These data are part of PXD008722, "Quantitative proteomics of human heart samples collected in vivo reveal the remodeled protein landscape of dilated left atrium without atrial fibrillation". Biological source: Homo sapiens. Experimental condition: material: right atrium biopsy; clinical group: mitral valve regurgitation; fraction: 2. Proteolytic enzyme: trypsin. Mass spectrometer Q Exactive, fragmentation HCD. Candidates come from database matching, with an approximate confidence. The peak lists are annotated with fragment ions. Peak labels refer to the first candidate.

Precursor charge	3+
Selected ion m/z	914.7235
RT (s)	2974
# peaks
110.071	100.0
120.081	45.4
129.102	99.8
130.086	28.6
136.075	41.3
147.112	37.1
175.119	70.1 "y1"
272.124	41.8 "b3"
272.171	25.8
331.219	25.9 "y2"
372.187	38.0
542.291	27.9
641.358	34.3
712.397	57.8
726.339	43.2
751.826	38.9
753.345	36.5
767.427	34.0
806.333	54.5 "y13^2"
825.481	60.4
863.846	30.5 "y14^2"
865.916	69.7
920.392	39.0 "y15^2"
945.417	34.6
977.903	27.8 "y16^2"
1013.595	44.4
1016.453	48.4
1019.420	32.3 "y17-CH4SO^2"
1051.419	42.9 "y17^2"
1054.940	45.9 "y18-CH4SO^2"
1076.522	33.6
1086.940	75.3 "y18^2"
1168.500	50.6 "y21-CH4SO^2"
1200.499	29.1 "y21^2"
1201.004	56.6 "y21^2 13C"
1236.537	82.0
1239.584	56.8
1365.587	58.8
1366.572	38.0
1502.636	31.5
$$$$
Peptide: GDVAGGLAM[Oxidation]DIDNC[Carbamidomethyl]SVMAVDC[Carbamidomethyl]EDRR
Confidence: 90%
Chemical formula: C106H176N34O43S4
Calculated mass: 2741.1513 Da
Error: -1.0 ppm
Bonds covered: 10 of 24
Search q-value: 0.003
Protein's organism: Homo sapiens
Order not shown by the fragments: G1-V3, G5-L7, N13-D23